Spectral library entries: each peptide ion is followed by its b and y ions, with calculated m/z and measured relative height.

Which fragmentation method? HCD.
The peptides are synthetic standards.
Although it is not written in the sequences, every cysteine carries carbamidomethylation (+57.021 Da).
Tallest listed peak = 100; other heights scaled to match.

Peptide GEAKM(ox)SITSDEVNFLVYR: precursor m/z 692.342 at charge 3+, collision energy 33
811.446 <100> (y6)
697.403 <45> (y5)
437.251 <43> (y3)
550.335 <41> (y4)
910.515 <37> (y7)
175.119 <25> (y1)
338.182 <23> (y2)
187.071 <21> (b2)
733.355 <21> (b7)
620.271 <16> (b6)
1241.616 <15> (y10)
1039.557 <13> (y8)
1036.462 <11> (b10)
1154.584 <11> (y9)
1165.504 <11> (b11)
417.705 <10> (b8 2+)
583.256 <6> (b11 2+)
834.403 <6> (b8)
518.734 <5> (b10 2+)
386.203 <4> (b4)

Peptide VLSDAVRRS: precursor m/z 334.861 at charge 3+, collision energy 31
395.712 <100> (y7 2+)
452.254 <89> (y8 2+)
294.682 <60> (y5 2+)
352.196 <45> (y6 2+)
106.050 <8> (y1)
262.151 <5> (y2)
213.160 <3> (b2)
703.385 <1> (y6)

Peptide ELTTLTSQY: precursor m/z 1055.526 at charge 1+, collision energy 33
243.134 <100> (b2)
445.229 <100> (b4)
344.182 <97> (b3)
310.140 <69> (y2)
558.313 <57> (b5)
397.172 <40> (y3)
659.361 <37> (b6)
498.219 <26> (y4)
611.304 <14> (y5)
182.081 <6> (y1)

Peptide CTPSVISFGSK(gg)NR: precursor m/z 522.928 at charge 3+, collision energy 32
675.353 <100> (y5)
909.454 <92> (y7)
822.422 <43> (y6)
1022.538 <29> (y8)
618.332 <28> (y4)
262.086 <27> (b2)
266.154 <27> (y3 2+)
175.119 <14> (y1)
653.349 <14> (y11 2+)
531.300 <12> (y3)
658.323 <10> (b6)
545.239 <9> (b5)
1121.606 <9> (y9)
309.670 <8> (y4 2+)
289.162 <6> (y2)
411.714 <6> (y6 2+)
561.307 <6> (y9 2+)
892.423 <6> (b8)
455.230 <5> (y7 2+)
1208.638 <5> (y10)
446.170 <4> (b4)

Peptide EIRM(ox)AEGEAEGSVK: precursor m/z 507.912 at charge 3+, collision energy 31
590.314 <100> (y6)
776.378 <83> (y8)
390.235 <50> (y4)
519.277 <44> (y5)
147.113 <36> (y1)
719.357 <22> (y7)
640.301 <21> (y12 2+)
617.308 <18> (b5)
803.372 <15> (b7)
246.181 <14> (y2)
746.350 <11> (b6)
295.661 <10> (y6 2+)
905.421 <7> (y9)
932.414 <7> (b8)
333.213 <6> (y3)
309.157 <5> (b5 2+)
1003.451 <4> (b9)
243.134 <3> (b2)
373.679 <3> (b6 2+)
402.189 <3> (b7 2+)

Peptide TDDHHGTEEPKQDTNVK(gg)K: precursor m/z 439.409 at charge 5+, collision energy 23
389.251 <100> (y2)
511.694 <90> (b9 2+)
391.219 <57> (y9 3+)
497.543 <56> (b13 3+)
569.240 <48> (b15 3+)
531.225 <45> (b14 3+)
488.319 <41> (y3)
447.173 <26> (b8 2+)
217.082 <23> (b2)
796.335 <20> (b14 2+)
602.362 <19> (y4)
147.113 <15> (y1)
745.811 <15> (b13 2+)
853.356 <14> (b15 2+)
303.617 <10> (b5 2+)
560.221 <10> (b10 2+)
624.268 <10> (b11 2+)
332.109 <8> (b3)
352.208 <8> (y5 2+)
586.325 <8> (y9 2+)
1022.381 <8> (b9)
301.685 <6> (y4 2+)
382.652 <6> (b7 2+)
575.624 <6> (y14 3+)
688.297 <6> (b12 2+)
459.201 <5> (b12 3+)
529.937 <5> (y13 3+)
606.227 <5> (b5)
244.663 <4> (y3 2+)
602.263 <4> (b16 3+)
893.338 <4> (b8)
341.465 <3> (b9 3+)

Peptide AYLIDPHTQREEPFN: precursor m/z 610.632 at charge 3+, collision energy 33
627.797 <100> (y10 2+)
235.108 <40> (b2)
377.182 <22> (y3)
579.270 <22> (y9 2+)
1020.474 <20> (y8)
798.394 <19> (y13 2+)
133.061 <11> (y1)
685.310 <10> (y11 2+)
741.852 <10> (y12 2+)
348.192 <9> (b3)
1254.586 <8> (y10)
919.427 <5> (y7)
280.129 <3> (y2)
576.303 <3> (b5)
791.368 <3> (y6)
1157.533 <3> (y9)
1369.613 <3> (y11)
879.926 <2> (y14 2+)

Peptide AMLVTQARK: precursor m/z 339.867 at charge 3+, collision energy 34
603.357 <100> (y5)
702.426 <33> (y6)
147.113 <22> (y1)
502.310 <22> (y4)
374.251 <20> (y3)
415.237 <15> (b4)
302.182 <13> (y5 2+)
303.214 <8> (y2)
203.085 <6> (b2)
815.510 <5> (y7)

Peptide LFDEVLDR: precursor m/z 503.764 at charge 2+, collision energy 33
746.368 <100> (y6)
893.436 <31> (y7)
631.341 <22> (y5)
261.160 <20> (b2)
175.119 <19> (y1)
502.298 <13> (y4)
403.230 <11> (y3)
290.146 <7> (y2)
376.187 <7> (b3)
505.229 <1> (b4)